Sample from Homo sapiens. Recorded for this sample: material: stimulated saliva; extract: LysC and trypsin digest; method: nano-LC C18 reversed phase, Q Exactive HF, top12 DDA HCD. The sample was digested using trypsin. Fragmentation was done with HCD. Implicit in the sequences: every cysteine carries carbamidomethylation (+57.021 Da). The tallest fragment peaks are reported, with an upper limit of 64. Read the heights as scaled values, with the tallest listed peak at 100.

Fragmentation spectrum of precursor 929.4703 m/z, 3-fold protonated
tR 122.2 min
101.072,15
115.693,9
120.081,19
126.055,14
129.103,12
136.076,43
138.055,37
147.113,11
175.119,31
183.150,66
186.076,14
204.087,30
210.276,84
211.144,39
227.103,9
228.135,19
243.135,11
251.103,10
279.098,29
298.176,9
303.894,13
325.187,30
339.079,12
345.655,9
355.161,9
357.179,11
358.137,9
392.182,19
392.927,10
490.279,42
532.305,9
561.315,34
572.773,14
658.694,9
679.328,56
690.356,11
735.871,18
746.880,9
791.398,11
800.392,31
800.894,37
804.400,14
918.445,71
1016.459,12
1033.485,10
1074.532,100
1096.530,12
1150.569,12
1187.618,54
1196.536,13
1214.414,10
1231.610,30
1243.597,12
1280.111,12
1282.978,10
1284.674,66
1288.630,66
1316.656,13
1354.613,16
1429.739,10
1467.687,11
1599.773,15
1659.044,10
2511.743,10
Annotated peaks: y1 +R 175.119, y4 +PFA 490.279, y5 +A 561.315, y6 +E 690.356, y7 +N 804.400, y8 +N 918.445, y10 +GV 1074.532, y11 +I 1187.618, y12 +E 1316.656, y13 +L 1429.739, y21^2 1231.610, y22^2 +N 1288.630, b2 +PL 211.144, b3 +N 325.187, b9^2 572.773, b10 +V 1243.597, b11^2 +N 679.328, b12^2 +L 735.871, b13 +E 1599.773, b13^2 800.392, y22-NH3^2 1280.111, a2 183.150, internal LN 228.135, internal LE 243.135, internal NLE 357.179, internal NNE 358.137, Q immonium 101.072, F immonium 120.081, Y immonium 136.076, b13^2 M+1 800.894
Match: PLNYEENRQVNLEIGVNNEAPFAR
Assignment confidence: firm
Chemical formula: C121H188N36O40; Monoisotopic mass: 2785.3784 Da; Cleavages seen: 14 of 23; Protein match: Desmocollin-3 (DSC3, Q14574); Location: 422-445; Protein's organism: Homo sapiens